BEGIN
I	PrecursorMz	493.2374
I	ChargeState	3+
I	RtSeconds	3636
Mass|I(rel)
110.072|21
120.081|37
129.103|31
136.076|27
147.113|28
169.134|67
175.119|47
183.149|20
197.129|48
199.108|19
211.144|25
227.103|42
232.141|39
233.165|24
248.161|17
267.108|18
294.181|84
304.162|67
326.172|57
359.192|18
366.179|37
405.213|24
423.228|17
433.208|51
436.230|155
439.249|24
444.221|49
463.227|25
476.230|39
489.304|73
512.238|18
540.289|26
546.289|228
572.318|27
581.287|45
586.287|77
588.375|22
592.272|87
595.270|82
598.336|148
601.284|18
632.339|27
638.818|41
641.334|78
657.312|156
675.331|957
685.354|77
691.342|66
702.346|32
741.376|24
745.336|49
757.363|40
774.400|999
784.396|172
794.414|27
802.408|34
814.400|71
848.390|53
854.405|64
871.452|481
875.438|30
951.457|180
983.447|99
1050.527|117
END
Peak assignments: {"y1 +K": 147.113, "y2 +F": 294.181, "y3 +E": 423.228, "y4 +Y": 586.287, "y5 +V": 685.354, "y6 +E": 814.400, "y7 +H": 951.457, "y7++": 476.230, "y8 +V": 1050.527, "y10++ +PE": 638.818, "y1-H2O": 129.103, "y3-H2O": 405.213, "y9-H2O++": 581.287, "Imm-H": 110.072, "Imm-F": 120.081, "Imm-Y": 136.076}
Possible peptides:
  SNPEVHEVYEFK: 99%
Monoisotopic mass: 1476.6885 Da
Intensity explained: 16%
Bonds covered: 9 of 11
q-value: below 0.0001
Protein: isocitrate dehydrogenase (NADP(+)) (BN1205_086250, A0A0F7UZR3)
Position in protein: 340-351
Protein's organism: Toxoplasma gondii
Precursor neutral mass: 1476.690 Da
Residues whose order the peaks leave open: S1-N2, P3-E4
Further peaks fit a co-eluting peptide: LPVEIEER [z=2] - y1 175.119, b2 211.144, y2 304.162, y4 546.289, y5 675.331, y6 774.400, y7 871.452

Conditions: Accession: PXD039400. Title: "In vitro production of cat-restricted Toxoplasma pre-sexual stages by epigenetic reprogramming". Species in the dataset: Homo sapiens and Toxoplasma gondii RH. The sample: strain: RH AP2XII-1 mAID / AP2XI-2 mAID; material: infected human foreskin fibroblast cells; genotype: AP2XII-1 and AP2XI-2 conditional double knockdown (auxin-inducible degron); treatment: indole-3-acetic acid (AP2 depletion); time: 48 h; medium: DMEM with 10% fetal bovine serum. The proteins underwent trypsin digestion. The peptides were measured on Q Exactive HF.